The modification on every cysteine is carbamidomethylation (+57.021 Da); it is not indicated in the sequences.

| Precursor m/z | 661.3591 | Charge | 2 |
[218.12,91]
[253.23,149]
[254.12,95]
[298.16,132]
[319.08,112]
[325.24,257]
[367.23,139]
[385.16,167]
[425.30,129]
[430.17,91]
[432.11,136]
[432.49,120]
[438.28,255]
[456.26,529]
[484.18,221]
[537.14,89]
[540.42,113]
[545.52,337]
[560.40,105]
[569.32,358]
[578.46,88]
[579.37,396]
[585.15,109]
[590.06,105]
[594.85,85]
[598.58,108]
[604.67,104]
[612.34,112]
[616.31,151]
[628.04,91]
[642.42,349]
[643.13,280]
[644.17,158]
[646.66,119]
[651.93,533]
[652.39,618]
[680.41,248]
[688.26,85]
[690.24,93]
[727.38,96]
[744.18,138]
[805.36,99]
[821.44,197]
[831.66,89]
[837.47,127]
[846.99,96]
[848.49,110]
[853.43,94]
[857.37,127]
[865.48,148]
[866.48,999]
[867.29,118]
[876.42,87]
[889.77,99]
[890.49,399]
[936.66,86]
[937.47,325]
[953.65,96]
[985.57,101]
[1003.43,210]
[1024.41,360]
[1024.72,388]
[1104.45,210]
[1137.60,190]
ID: ALLSAWTM(+15.99)LTAK (prob. 0.99)
Modified residues: oxidation on M8
Formula: C60H100N14O17S
Precursor mass error: -5.7 ppm
Matched intensity: 52%
Backbone bonds with an ion: 9 of 11
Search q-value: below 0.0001
Protein: Protochlorophyllide reductase (AB1Y20_013584, A0AB34IG08)
Position in protein: 179-190
Residues whose order the peaks leave open: A1-L2, A11-K12
Ion assignments:
| m/z | ion |
|---|---|
| 866.48 | y7 |
| 652.39 | precursor-H2O++ |
| 456.26 | b5 |
| 890.49 | b8 |
| 579.37 | y5 |
| 1024.72 | y9 |
| 569.32 | y10++ |
| 642.42 | b6 |
| 937.47 | y8 |
| 438.28 | b5-H2O |
| 680.41 | y6 |
| 1003.43 | b9 |
| 1104.45 | b10 |
| 1137.60 | y10 |
| 385.16 | b4 |
| 367.23 | b4-H2O |
| 432.11 | y4 |
| 298.16 | b3 |
| 867.29 | y7 iso1 |
| 319.08 | y3 |
| 985.57 | b9-H2O |
| 218.12 | y2 |

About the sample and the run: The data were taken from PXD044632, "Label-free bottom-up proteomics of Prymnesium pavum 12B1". Material from Prymnesium parvum was analysed. Sample conditions: strain: 12B1; material: lyophilized cell pellet; extract: tryptic peptides (urea/SDS lysate). Peptides were produced with trypsin as the protease. Instrument: Orbitrap Fusion, CID. Fragment masses are of low resolution, good to about 0.5 m/z.